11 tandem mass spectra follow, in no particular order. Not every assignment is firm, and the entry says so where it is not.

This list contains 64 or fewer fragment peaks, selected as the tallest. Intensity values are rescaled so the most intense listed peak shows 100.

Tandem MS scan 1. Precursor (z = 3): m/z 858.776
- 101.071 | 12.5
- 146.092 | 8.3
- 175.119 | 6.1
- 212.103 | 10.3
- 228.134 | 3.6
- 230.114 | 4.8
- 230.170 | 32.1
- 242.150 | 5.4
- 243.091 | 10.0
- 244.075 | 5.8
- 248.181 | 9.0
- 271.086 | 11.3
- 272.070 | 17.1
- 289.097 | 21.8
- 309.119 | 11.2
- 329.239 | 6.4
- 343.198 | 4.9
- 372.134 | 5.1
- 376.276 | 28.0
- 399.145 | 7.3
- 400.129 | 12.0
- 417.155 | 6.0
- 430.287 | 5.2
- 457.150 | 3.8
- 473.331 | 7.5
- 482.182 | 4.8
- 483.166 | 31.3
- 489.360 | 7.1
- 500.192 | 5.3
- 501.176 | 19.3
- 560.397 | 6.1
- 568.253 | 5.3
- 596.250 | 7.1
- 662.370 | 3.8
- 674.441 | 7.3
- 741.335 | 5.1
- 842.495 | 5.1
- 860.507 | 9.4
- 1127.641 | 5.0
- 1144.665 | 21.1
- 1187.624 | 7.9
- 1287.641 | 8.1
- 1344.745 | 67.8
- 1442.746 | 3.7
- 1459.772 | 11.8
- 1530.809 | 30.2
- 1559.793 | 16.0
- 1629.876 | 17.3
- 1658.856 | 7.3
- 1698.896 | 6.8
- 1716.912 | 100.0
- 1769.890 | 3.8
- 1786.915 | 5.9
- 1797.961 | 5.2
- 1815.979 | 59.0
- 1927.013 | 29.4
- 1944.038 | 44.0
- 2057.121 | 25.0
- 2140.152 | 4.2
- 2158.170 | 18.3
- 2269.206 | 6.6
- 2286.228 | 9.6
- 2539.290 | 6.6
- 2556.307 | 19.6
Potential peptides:
1. QC[+57.0215]QTLQVSVADAEQRGENALK[+229.1629] [0.99]
Matched intensity: 77%
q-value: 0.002
Fragment assignments:
  1716.912 y14
  1344.745 y10
  1815.979 y15
  1944.038 y16
  230.170 intact tag
  1530.809 y12
  1927.013 y16-NH3
  376.276 y1
  2057.121 y17
  289.097 b2
  1144.665 y8
  501.176 b4-NH3
  2158.170 y18
  1629.876 y13
  272.070 b2-NH3
  101.071 a1
  400.129 b3-NH3
  1459.772 y11
  271.086 b2-H2O
  212.103 internal QT-H2O
  2286.228 y19
  860.507 y6
  399.145 b3-H2O
  674.441 y4
  489.360 y2
  1698.896 y14-H2O
  2269.206 y19-NH3
  560.397 y3
  417.155 b3
  242.150 internal LQ
  500.192 b4-H2O
  1797.961 y15-H2O
  842.495 y6-H2O
  741.335 b6-H2O
  1127.641 y8-NH3
  343.198 internal QTL
  230.114 internal QT
  2140.152 y18-H2O
  1442.746 y11-NH3
  228.134 internal QV

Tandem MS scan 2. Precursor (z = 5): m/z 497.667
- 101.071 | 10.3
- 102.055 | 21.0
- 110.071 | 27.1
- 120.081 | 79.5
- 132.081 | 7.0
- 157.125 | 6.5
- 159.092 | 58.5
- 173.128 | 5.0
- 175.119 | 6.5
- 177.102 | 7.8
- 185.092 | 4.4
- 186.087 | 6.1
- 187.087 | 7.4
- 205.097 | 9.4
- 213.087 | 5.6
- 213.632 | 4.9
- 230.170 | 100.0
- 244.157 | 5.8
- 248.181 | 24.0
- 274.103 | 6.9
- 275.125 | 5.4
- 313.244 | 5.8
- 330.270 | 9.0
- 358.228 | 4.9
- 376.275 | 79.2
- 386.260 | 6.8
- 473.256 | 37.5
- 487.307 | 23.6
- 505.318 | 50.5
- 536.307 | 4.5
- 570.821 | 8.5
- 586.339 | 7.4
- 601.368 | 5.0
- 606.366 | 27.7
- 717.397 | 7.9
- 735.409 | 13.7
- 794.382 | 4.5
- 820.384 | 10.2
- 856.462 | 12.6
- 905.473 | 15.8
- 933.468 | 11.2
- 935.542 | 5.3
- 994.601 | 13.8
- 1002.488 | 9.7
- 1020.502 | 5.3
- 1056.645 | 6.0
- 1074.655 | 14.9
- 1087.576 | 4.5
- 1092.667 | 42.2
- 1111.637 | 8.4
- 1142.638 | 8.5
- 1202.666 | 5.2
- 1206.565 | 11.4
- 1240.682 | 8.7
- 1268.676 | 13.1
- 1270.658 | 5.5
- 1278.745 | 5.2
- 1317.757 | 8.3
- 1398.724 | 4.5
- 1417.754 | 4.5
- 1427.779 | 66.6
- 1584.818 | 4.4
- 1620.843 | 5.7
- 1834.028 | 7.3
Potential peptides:
1. FGQGVHHGLSEGWK[+229.1629]ETEK[+229.1629] [0.99]
Matched intensity: 67%
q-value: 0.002
Fragment assignments:
  230.170 intact tag
  120.081 immonium F
  376.275 y1
  159.092 immonium W
  505.318 y2
  1092.667 y5
  606.366 y3
  110.071 immonium H
  487.307 y2-H2O
  102.055 immonium E
  905.473 a9
  1074.655 y5-H2O
  735.409 y4
  1206.565 b12
  933.468 b9
  101.071 immonium Q
  820.384 b8
  1002.488 b10-H2O
  205.097 b2
  1317.757 y7-H2O
  717.397 y4-H2O
  177.102 a2
  187.087 b2-H2O
  274.103 internal SEG
  186.087 internal GQ
  244.157 y2-H2O^2
  275.125 internal HH
  1020.502 b10
  1278.745 y6
  601.368 internal GWK[+229.1629]

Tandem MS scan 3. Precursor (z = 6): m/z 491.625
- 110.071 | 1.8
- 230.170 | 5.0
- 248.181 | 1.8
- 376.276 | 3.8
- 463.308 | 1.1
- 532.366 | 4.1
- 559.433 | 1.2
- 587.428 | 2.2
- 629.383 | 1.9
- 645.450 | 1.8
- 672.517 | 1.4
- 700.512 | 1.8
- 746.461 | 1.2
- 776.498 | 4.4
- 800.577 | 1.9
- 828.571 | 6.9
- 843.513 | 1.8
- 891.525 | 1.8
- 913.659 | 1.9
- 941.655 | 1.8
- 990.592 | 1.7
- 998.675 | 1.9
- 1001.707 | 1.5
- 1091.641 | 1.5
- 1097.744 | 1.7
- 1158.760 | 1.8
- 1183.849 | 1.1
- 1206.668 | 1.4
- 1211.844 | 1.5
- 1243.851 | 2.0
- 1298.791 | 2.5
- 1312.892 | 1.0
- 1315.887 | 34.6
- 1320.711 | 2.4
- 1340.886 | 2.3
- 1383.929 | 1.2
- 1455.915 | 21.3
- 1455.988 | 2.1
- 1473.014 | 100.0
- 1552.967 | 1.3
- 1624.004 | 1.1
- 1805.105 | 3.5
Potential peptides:
1. [+229.1629]-GK[+229.1629]K[+229.1629]PIEDPANDTVDFPK[+229.1629]R as its M+1 isotope [0.99]
Matched intensity: 21%
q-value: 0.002
Fragment assignments:
  1455.915 b7
  230.170 intact tag
  776.498 y4
  1320.711 y9
  1340.886 b6
  891.525 y5
  990.592 y6
  1091.641 y7
  1001.707 b3
  1211.844 b5
  1206.668 y8
  1552.967 b8
  1183.849 a5
  1624.004 b9
  1312.892 a6

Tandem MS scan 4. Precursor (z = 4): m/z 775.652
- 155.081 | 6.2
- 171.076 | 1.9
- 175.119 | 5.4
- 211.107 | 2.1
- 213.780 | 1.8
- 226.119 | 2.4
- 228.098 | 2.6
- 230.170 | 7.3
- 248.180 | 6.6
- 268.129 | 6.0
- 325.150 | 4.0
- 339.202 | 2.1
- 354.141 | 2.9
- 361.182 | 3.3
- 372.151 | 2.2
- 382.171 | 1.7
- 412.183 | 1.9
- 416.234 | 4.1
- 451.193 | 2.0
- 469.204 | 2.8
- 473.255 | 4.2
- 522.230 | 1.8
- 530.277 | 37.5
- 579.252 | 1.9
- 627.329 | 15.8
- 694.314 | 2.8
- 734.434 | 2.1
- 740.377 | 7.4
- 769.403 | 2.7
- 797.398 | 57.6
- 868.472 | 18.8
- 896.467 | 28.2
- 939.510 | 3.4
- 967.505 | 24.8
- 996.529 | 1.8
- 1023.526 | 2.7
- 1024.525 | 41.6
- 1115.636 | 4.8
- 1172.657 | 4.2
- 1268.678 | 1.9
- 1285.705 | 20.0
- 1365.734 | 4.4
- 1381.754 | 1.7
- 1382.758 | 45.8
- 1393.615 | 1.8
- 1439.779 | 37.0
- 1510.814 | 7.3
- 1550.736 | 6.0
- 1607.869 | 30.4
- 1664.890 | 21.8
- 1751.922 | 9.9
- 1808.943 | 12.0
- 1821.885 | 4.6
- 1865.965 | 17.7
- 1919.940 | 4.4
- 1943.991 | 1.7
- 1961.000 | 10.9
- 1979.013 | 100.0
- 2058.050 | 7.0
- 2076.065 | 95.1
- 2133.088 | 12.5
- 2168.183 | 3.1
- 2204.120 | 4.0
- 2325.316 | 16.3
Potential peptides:
1. [+229.1629]-GEGGPP[+15.9949]GVAGPP[+15.9949]GGSGPAGPP[+15.9949]GP[+15.9949]QGVK[+229.1629]GER [0.75]
Fragment assignments:
  1979.013 y19
  2076.065 y20
  797.398 b7
  1382.758 y11
  1024.525 b10
  530.277 b4
  1439.779 y12
  1607.869 y14
  896.467 b8
  967.505 b9
  1664.890 y15
  1285.705 y10
  868.472 a8
  1865.965 y18
  627.329 b5
  2133.088 y21
  1808.943 y17
  1961.000 y19-H2O
  1751.922 y16
  740.377 b6
  230.170 intact tag
  1510.814 y13
  2058.050 y20-H2O
  155.081 internal GP
  268.129 internal GPP[+15.9949]
  175.119 y1
  1115.636 y8
  1365.734 y11-NH3
  473.255 b3
  1172.657 y9
  416.234 b2
  2204.120 y22
  325.150 internal GGPP[+15.9949]
  939.510 a9
  361.182 y3
  469.204 internal P[+15.9949]GP[+15.9949]QG
  769.403 a7
  228.098 internal P[+15.9949]GG
  226.119 internal AGP
  372.151 internal P[+15.9949]GGSG
  211.107 internal PP[+15.9949]
  412.183 internal P[+15.9949]GP[+15.9949]Q
  171.076 internal P[+15.9949]G
  1268.678 y10-NH3
  996.529 a10

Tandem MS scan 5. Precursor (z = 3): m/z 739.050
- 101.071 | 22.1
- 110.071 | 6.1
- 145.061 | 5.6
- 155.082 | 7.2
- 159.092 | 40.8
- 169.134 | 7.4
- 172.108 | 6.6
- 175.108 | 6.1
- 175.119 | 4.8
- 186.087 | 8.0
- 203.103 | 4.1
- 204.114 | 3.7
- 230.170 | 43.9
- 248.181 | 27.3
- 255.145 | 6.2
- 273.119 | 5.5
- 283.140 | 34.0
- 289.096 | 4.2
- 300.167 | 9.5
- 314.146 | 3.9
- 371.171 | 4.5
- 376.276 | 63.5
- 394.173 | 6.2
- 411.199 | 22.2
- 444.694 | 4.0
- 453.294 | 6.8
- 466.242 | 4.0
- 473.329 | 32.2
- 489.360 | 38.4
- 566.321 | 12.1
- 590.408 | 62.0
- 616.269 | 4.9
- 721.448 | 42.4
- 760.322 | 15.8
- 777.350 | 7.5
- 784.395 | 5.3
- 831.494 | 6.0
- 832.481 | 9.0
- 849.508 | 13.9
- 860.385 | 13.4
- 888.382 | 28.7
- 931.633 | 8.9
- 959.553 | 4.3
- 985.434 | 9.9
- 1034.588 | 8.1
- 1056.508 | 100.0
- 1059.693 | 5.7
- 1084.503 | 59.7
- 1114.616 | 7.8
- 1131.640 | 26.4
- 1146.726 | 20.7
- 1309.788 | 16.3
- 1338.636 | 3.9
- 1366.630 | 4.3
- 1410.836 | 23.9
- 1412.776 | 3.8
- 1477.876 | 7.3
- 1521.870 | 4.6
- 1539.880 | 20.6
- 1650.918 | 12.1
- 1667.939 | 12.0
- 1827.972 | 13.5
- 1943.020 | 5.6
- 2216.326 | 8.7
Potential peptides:
1. SGQSEDRQPVPGQQMTLK[+229.1629] [0.99]
Matched intensity: 66%
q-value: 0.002
Fragment assignments:
  1056.508 a10
  376.276 y1
  590.408 y3
  1084.503 b10
  230.170 intact tag
  721.448 y4
  489.360 y2
  283.140 internal PGQ
  888.382 b8
  1131.640 y8
  411.199 internal PGQQ
  101.071 immonium Q
  760.322 b7
  849.508 y5
  860.385 a8
  566.321 y8^2
  985.434 b9
  832.481 y5-NH3
  1034.588 y7
  186.087 internal GQ
  1114.616 y8-NH3
  155.082 internal PG
  831.494 y5-H2O
  145.061 b2
  1943.020 y15
  273.119 b3
  959.553 y6-H2O
  1366.630 b13
  444.694 b8^2
  314.146 internal GQQ
  1338.636 a13

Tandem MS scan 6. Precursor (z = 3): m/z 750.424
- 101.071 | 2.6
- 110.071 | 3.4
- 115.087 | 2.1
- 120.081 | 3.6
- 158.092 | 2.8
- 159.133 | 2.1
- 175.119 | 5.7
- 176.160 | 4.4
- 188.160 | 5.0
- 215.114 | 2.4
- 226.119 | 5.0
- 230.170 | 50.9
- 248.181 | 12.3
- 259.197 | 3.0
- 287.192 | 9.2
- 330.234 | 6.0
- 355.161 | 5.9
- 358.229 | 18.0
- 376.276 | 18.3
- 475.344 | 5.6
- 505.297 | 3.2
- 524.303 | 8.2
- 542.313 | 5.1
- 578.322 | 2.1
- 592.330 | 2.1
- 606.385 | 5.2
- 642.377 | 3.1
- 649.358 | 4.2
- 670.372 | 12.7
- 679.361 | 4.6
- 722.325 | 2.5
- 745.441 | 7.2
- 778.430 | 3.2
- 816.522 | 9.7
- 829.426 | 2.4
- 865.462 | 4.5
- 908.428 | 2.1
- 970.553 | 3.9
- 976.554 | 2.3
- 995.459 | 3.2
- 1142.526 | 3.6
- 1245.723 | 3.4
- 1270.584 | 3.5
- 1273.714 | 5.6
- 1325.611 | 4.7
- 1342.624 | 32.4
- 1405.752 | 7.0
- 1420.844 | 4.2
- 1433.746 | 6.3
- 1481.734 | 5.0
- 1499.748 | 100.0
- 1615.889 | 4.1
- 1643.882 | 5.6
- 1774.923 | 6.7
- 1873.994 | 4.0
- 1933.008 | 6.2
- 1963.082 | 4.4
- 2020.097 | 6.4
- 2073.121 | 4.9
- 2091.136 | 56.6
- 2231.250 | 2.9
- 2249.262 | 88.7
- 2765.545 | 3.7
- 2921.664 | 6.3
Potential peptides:
1. [+229.1629]-GPTGTGESK[+229.1629]C[+57.0215]PLMVK[+229.1629] [0.99]
Matched intensity: 41%
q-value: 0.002
Fragment assignments:
  2249.262 precursor
  230.170 intact tag
  376.276 y1
  816.522 y5
  287.192 b1
  524.303 b4-H2O
  1405.752 a10
  1774.923 b13
  1433.746 b10
  1643.882 b12
  475.344 y2
  1273.714 b9
  606.385 y3
  542.313 b4
  1963.082 y14
  1420.844 y8
  1615.889 a12
  1873.994 b14
  1245.723 a9
  259.197 a1
  829.426 b7
  976.554 y6

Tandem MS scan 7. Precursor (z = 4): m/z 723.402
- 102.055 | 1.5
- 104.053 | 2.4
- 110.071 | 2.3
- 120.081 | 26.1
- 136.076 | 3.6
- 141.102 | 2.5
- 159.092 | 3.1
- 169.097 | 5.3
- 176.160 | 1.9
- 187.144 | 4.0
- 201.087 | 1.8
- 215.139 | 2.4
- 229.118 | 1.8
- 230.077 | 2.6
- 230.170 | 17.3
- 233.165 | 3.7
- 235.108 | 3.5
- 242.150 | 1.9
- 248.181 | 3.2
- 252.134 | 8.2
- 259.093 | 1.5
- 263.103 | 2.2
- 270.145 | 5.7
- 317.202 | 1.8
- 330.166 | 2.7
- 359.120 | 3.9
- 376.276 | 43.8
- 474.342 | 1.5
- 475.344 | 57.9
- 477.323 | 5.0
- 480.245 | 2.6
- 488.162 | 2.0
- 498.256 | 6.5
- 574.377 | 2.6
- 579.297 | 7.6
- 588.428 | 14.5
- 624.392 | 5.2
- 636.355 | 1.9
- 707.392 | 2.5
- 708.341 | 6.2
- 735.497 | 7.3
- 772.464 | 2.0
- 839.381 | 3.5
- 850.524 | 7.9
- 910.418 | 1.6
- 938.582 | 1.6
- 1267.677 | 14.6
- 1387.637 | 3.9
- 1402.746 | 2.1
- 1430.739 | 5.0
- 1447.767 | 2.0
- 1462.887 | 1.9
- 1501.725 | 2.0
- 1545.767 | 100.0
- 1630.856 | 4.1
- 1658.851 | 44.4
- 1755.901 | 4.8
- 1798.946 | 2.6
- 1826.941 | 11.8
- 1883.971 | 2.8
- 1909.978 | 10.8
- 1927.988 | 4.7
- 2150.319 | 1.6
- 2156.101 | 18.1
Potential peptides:
1. [+229.1629]-SFDEMAK[+229.1629]YDLPATIDFIVK[+229.1629] [0.99]
Matched intensity: 88%
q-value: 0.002
Fragment assignments:
  1545.767 b9
  475.344 y2
  1658.851 b10
  376.276 y1
  120.081 immonium F
  2156.101 b15
  230.170 intact tag
  1267.677 b7
  588.428 y3
  1826.941 b12
  1909.978 b13-H2O
  252.134 internal PAT-H2O
  850.524 y5
  579.297 b3
  735.497 y4
  498.256 internal PATID
  708.341 b4
  270.145 internal PAT
  169.097 internal PA
  1430.739 b8
  1755.901 b11
  1927.988 b13
  1630.856 a10
  187.144 internal TI-CO
  136.076 immonium Y
  235.108 internal FD-CO
  839.381 b5
  330.166 internal TID
  1798.946 a12
  141.102 internal PA-CO
  707.392 internal AK[+229.1629]YD
  215.139 internal TI
  104.053 immonium M
  263.103 internal FD
  1402.746 a8
  636.355 internal K[+229.1629]YD
  229.118 internal DL
  317.202 b1
  910.418 b6
  102.055 immonium E

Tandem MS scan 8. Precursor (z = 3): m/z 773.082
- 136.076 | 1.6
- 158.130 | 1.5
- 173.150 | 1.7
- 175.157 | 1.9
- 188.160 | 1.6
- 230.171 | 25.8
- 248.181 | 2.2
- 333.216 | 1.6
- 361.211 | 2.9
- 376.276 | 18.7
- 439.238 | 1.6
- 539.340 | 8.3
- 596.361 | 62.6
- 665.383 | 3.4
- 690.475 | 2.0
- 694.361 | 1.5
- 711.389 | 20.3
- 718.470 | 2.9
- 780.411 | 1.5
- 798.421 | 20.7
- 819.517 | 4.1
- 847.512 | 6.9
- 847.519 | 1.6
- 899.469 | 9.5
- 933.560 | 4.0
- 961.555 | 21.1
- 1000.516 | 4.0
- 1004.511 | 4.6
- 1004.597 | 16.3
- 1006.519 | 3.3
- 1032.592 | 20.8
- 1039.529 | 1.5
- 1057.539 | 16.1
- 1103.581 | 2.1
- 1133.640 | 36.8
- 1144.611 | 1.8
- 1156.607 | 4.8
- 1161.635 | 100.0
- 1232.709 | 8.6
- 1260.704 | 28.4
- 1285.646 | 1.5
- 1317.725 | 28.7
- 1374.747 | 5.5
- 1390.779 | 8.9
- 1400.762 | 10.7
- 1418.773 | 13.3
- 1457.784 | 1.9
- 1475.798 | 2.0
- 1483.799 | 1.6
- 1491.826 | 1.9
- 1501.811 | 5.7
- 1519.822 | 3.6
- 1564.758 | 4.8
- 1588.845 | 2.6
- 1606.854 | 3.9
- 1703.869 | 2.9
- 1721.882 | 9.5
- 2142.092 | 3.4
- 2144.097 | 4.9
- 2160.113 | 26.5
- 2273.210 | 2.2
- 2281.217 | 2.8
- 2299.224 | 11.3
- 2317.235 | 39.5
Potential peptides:
1. [+229.1629]-MK[+229.1629]ENAEVGTTSN[+0.9840]GYK[+229.1629] [0.99]
Matched intensity: 86%
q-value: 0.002
Fragment assignments:
  1161.635 b6
  596.361 y3
  2317.235 precursor
  1133.640 a6
  1317.725 b8
  1260.704 b7
  230.171 intact tag
  961.555 b4
  1032.592 b5
  798.421 y5
  711.389 y4
  376.276 y1
  1004.597 a5
  1057.539 y8
  1418.773 b9
  1400.762 b9-H2O
  899.469 y6
  1721.882 b12
  1390.779 a9
  1232.709 a7
  539.340 y2
  847.512 b3
  1501.811 b10-H2O
  1156.607 y9
  819.517 a3
  933.560 a4
  1000.516 y7
  1606.854 b11
  1519.822 b10
  361.211 b1
  718.470 b2
  1703.869 b12-H2O
  1588.845 b11-H2O
  690.475 a2
  1491.826 a10
  1144.611 b6-NH3
  136.076 immonium Y
  333.216 a1
  1039.529 y8-H2O
  694.361 y4-NH3
  1285.646 y10
  780.411 y5-H2O

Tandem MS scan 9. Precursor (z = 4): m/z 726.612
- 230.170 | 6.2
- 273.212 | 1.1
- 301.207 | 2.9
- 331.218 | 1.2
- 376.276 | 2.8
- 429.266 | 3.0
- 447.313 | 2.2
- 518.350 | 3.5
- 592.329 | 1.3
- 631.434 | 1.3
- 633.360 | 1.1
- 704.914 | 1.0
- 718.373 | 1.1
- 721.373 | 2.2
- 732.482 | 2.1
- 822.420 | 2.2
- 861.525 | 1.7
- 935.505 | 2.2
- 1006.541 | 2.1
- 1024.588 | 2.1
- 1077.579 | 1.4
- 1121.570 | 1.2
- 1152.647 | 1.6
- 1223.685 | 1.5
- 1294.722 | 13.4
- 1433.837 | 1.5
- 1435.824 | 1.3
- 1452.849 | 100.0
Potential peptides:
1. [+229.1629]-GFP[+15.9949]GNP[+15.9949]GAP[+15.9949]GSP[+15.9949]GPAGQQGAIGSPGPAGPR [0.10]
2. [+229.1629]-GFP[+15.9949]GNP[+15.9949]GAP[+15.9949]GSPGPAGQQGAIGSP[+15.9949]GPAGPR [0.05]
3. [+229.1629]-GFP[+15.9949]GNP[+15.9949]GAPGSP[+15.9949]GPAGQQGAIGSP[+15.9949]GPAGPR [0.05]
4. [+229.1629]-GFP[+15.9949]GNPGAP[+15.9949]GSP[+15.9949]GPAGQQGAIGSP[+15.9949]GPAGPR [0.05]
The site of the modification is ambiguous.
Fragment assignments, taking the likeliest candidate:
  230.170 intact tag
  721.373 y8-NH3
  718.373 b5

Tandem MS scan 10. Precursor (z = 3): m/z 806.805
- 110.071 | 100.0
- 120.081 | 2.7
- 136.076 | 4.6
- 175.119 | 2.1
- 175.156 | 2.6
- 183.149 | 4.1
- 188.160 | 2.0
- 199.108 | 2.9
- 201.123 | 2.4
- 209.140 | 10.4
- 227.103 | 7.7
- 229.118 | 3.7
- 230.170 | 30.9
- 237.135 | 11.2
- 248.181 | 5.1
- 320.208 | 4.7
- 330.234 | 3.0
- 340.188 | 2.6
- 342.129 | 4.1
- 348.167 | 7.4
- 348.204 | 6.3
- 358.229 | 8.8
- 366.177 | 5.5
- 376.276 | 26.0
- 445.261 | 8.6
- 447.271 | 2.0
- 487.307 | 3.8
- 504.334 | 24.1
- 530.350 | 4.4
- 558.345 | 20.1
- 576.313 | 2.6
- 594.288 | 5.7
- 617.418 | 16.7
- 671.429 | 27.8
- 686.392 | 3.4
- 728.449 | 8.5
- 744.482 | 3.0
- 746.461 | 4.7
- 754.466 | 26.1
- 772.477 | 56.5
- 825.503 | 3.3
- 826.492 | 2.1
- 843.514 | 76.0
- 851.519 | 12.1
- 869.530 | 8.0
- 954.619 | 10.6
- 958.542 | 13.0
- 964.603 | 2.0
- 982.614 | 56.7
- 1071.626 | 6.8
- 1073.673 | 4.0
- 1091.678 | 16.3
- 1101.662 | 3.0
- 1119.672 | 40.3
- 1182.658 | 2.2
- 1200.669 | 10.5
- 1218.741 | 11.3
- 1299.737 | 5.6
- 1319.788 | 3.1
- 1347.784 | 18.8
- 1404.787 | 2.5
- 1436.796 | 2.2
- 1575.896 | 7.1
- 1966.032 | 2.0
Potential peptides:
1. [+229.1629]-QSLLTPLHVEIDPEIQK[+229.1629] [0.99]
Matched intensity: 94%
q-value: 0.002
Fragment assignments:
  110.071 immonium H
  843.514 y5
  982.614 b7
  772.477 b5
  1119.672 b8
  230.170 intact tag
  671.429 b4
  754.466 b5-H2O
  376.276 y1
  504.334 y2
  558.345 b3
  1347.784 b10
  617.418 y3
  1091.678 a8
  958.542 y6
  851.519 b6-H2O
  1218.741 b9
  237.135 internal HV
  954.619 a7
  1200.669 y8
  209.140 internal HV-CO
  358.229 b1
  445.261 b2
  728.449 y4-H2O
  869.530 b6
  227.103 internal PE
  348.167 internal HVE-H2O
  1575.896 b12
  1071.626 y7
  348.204 internal PLH
  1299.737 y9
  366.177 internal HVE
  746.461 y4
  530.350 a3
  342.129 internal DPE
  487.307 y2-NH3
  229.118 internal VE
  825.503 y5-H2O
  1319.788 a10
  744.482 a5
  1101.662 b8-H2O
  330.234 a1
  199.108 internal TP
  576.313 internal PLHVE
  340.188 internal PEI
  201.123 internal SL
  1182.658 y8-H2O
  1436.796 y10
  826.492 y5-NH3
  964.603 b7-H2O
  447.271 internal PLHV

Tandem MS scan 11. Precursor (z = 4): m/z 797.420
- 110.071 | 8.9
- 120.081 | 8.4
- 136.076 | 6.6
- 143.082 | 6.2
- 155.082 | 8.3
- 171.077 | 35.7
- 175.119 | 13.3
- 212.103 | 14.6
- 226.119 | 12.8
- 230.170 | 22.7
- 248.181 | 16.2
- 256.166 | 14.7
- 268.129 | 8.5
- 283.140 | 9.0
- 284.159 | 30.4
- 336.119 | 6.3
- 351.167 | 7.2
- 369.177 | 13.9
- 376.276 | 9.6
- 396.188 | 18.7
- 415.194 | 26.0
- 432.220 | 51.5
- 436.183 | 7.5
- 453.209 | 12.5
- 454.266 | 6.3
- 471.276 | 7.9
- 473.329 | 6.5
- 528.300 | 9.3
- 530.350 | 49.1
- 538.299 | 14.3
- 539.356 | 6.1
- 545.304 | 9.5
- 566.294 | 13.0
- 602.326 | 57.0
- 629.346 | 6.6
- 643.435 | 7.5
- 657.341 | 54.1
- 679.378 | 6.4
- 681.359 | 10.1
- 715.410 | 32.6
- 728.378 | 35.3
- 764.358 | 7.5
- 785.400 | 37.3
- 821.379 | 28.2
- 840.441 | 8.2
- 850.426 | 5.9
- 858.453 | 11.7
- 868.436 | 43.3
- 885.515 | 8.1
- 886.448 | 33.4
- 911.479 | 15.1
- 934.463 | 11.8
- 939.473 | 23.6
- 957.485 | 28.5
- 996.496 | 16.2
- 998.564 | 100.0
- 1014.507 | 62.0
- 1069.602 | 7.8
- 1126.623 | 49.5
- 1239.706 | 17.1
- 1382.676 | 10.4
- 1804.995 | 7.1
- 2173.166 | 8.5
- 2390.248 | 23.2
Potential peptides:
1. [+229.1629]-GPSGEAGTAGPP[+15.9949]GTP[+15.9949]GPQGLLGAP[+15.9949]GILGLP[+15.9949]GSR [0.65]
Fragment assignments:
  998.564 y10
  1014.507 b10
  602.326 y6
  657.341 b5
  432.220 y4
  1126.623 y12
  868.436 b8-H2O
  785.400 b7
  171.077 internal P[+15.9949]G
  728.378 b6
  886.448 b8
  715.410 y7
  284.159 internal P[+15.9949]GI
  957.485 b9
  415.194 y4-NH3
  939.473 b9-H2O
  230.170 intact tag
  396.188 internal P[+15.9949]GPQ
  1239.706 y13
  996.496 b10-H2O
  369.177 internal PP[+15.9949]GT
  175.119 y1
  566.294 internal P[+15.9949]GPQGL
  226.119 internal PQ
  453.209 internal P[+15.9949]GPQG
  858.453 a8
  1382.676 b14
  545.304 y5
  528.300 b4
  283.140 internal GPQ
  2173.166 y23
  268.129 internal GPP[+15.9949]
  155.082 internal GP
  885.515 y9
  471.276 b3
  1069.602 y11
  1804.995 y19
  629.346 a5
  454.266 internal P[+15.9949]GILG
  143.082 internal P[+15.9949]G-CO

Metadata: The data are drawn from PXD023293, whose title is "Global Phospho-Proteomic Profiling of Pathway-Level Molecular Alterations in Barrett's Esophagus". Organism(s): Homo sapiens. Digestion enzyme: trypsin. Note that the instrument was Q Exactive HF-X. These are deconvoluted peaks, so an ion of higher charge, the precursor included, can appear at its 1+ m/z.